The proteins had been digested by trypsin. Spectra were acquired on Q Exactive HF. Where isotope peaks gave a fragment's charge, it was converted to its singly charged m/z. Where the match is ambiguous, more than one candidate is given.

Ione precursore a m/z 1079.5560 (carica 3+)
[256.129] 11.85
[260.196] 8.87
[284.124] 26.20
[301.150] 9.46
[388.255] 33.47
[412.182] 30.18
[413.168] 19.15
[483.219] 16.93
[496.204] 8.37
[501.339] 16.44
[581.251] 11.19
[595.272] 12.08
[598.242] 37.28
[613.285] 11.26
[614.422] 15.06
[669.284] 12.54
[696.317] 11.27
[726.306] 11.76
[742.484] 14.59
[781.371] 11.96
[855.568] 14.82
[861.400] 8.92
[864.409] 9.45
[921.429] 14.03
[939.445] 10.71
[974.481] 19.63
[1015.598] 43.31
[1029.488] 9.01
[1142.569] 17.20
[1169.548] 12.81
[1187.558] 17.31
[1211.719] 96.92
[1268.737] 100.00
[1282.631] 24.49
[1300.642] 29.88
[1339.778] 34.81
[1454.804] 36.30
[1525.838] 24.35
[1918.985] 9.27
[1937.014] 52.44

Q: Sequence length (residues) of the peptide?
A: Residues: 32.

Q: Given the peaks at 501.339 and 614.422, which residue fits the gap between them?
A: A residue mass of 113.084, that of leucine or isoleucine (L/I), matches the observed gap of 113.083.

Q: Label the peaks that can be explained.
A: 260.196 is y2, 388.255 is y4, 501.339 is y5, 614.422 is y6, 742.484 is y7, 855.568 is y8, 1015.598 is y9, 1211.719 is y11, 1268.737 is y12, 1339.778 is y13, 1454.804 is y14, 1525.838 is y15, 1937.014 is y19, 256.129 is b3, 939.445 is b10, 1187.558 is b12, 1300.642 is b13, 921.429 is b10-H2O, 1169.548 is b12-H2O, 1282.631 is b13-H2O, 284.124 is PGE internal, 412.182 is PDAQ internal, 413.168 is PGEE internal, 483.219 is PDAQA internal, 598.242 is PDAQAD internal, 613.285 is PGEETV internal

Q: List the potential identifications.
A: SAPAPGEETVTFIPDAQADAGPVC[+57.0215]LQLLGALK, 99%